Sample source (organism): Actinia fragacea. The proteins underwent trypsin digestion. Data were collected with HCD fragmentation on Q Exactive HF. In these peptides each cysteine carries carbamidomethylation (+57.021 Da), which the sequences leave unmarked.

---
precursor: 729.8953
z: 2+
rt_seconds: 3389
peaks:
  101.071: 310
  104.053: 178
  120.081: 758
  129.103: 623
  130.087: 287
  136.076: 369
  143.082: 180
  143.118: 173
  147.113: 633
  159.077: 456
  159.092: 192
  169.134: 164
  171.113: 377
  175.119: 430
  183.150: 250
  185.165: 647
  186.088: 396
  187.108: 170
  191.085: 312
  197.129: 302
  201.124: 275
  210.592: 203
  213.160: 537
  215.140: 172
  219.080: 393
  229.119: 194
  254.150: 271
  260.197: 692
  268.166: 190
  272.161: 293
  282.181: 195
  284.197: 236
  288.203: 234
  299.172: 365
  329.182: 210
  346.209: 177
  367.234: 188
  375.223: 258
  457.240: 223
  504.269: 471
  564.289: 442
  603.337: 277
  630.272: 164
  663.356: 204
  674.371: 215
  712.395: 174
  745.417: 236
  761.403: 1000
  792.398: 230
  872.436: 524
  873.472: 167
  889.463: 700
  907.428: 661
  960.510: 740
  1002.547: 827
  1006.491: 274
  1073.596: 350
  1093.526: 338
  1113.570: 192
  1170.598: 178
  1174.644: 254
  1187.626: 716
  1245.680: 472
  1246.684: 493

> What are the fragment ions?
- Imm-Q, 101.071
- y1-H2O, 129.103
- y1-NH3, 130.087
- y1, 147.113
- b2, 159.077
- b3-H2O, 254.150
- y2, 260.197
- b3, 272.161
- int. LGQ, 299.172
- b4, 329.182
- y3, 375.223
- b5, 457.240
- y4, 504.269
- y5, 603.337
- y6, 674.371
- y7, 761.403
- y8-NH3, 872.436
- y8, 889.463
- y9, 1002.547
- y10-NH3, 1113.570
- y11-NH3, 1170.598
- y11, 1187.626

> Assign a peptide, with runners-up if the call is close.
TGLGQLQSAVEDIK (confident)

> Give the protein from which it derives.
Exocyst complex component 3-like (LOC116305370, A0A6P8IVJ4, Actinia tenebrosa), residues 64 to 77.

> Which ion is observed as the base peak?
m/z 761.403 corresponds to y7, i.e. the last 7 residues (SAVEDIK), charge 1+.

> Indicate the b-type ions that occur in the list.
b2, b3, b4 and b5.

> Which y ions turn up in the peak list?
y1, y2, y3, y4, y5, y6, y7, y8, y9 and y11.